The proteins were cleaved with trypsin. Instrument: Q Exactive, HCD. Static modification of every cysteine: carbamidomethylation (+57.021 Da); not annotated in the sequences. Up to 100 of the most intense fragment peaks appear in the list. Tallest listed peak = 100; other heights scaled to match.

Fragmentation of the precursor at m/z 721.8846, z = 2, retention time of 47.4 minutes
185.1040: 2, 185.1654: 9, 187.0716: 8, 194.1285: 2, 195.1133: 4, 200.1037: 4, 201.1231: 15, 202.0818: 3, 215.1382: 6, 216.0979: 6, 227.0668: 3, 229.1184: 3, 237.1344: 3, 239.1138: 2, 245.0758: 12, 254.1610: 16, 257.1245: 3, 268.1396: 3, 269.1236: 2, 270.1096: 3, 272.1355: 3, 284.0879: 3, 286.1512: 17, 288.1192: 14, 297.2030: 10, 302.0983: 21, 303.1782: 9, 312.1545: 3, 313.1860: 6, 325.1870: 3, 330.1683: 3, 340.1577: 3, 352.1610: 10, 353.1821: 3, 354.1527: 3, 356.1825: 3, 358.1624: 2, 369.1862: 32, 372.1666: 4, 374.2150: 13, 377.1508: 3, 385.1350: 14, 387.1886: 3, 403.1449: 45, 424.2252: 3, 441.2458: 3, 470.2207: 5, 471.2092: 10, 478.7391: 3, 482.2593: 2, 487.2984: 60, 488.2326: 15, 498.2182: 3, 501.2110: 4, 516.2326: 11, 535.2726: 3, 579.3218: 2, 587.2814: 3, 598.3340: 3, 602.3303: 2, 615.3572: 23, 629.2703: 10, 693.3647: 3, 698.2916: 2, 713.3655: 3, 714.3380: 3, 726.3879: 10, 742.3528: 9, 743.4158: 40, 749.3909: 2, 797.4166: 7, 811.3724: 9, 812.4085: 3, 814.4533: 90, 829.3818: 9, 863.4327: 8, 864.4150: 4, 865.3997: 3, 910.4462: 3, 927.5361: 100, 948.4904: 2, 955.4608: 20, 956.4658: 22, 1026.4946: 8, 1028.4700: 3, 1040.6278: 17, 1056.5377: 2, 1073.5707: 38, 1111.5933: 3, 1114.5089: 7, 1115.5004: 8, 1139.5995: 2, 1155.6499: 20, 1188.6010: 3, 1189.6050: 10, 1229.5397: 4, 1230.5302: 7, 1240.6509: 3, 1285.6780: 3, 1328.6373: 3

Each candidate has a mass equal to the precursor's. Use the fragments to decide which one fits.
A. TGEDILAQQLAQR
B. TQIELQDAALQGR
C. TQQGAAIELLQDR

Answer A: TGEDILAQQLAQR. b and y ions that find a matching peak: 13 for A, 1 for B and 0 for C.

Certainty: confident
Explained peaks: y2 303.1782 | y3 374.2150 | y4 487.2984 | y5 615.3572 | y6 743.4158 | y7 814.4533 | y8 927.5361 | y9 1040.6278 | y10 1155.6499 | b3 288.1192 | b4 403.1449 | b5 516.2326 | b9 956.4658 | y2-NH3 286.1512 | y5-NH3 598.3340 | y6-NH3 726.3879 | b3-H2O 270.1096 | b4-H2O 385.1350 | b5-H2O 498.2182 | a5 488.2326 | precursor-NH3^2 713.3655 | GE internal 187.0716 | AQ internal 200.1037 | DI-CO internal 201.1231 | ED-H2O internal 227.0668 | DI internal 229.1184 | ED internal 245.0758 | QQ internal 257.1245 | GED-H2O internal 284.0879 | GED internal 302.0983 | LAQ internal 313.1860 | EDI internal 358.1624 | LAQQ internal 441.2458